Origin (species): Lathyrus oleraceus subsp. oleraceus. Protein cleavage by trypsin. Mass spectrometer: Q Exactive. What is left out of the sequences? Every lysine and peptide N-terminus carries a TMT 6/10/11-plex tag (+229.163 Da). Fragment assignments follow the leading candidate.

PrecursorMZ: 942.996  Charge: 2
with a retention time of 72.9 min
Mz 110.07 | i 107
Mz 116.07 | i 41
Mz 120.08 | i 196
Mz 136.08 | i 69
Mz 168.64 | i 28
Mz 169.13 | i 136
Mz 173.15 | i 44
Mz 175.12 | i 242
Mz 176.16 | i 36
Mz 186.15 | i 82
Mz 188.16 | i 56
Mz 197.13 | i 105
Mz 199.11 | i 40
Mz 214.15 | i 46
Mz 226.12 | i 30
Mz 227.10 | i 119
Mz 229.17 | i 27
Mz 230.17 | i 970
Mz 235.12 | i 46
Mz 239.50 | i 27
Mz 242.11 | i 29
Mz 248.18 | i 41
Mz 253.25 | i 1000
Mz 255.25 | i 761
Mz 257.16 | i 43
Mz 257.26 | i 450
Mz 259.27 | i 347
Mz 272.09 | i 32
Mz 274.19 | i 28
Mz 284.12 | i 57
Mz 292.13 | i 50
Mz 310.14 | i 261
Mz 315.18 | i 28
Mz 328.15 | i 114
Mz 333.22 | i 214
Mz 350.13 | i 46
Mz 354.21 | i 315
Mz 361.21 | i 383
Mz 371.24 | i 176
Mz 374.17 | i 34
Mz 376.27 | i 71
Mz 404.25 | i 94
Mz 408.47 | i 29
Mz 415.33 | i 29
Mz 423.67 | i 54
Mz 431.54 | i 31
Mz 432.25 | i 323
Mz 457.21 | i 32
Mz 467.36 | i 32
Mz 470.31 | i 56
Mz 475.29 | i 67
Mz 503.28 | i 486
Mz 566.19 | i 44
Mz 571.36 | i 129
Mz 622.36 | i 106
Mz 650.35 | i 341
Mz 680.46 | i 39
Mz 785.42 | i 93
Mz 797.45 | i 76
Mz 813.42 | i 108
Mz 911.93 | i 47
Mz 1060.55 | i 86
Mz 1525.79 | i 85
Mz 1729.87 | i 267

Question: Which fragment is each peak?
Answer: 175.12 -> y1 +R, 274.19 -> y2 +V, 371.24 -> y3 +P, 470.31 -> y4 +V, 571.36 -> y5 +T, 797.45 -> y7 +PE, 361.21 -> b1 +M, 432.25 -> b2 +A, 503.28 -> b3 +A, 650.35 -> b4 +F, 813.42 -> b5 +Y, 257.16 -> y2-NH3, 354.21 -> y3-NH3, 333.22 -> a1, 404.25 -> a2, 475.29 -> a3, 622.36 -> a4, 785.42 -> a5, 292.13 -> int. YAG, 310.14 -> int. PET-H2O, 328.15 -> int. PET, 374.17 -> int. FPE, 120.08 -> F immonium, 136.08 -> Y immonium, 230.17 -> whole tag

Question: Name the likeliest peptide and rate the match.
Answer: MAAFYAGFPETVPVR - 0.99

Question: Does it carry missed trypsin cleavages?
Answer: None present.

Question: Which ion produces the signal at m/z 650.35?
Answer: The ion observed at m/z 650.35 is b4. It represents the first 4 residues (MAAF), charge 1+.

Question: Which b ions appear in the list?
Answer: b1, b2, b3, b4 and b5.

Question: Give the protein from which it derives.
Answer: acetyl-CoA C-acyltransferase (KIW84_061310, A0A9D4W455, Pisum sativum), residues 121 to 135.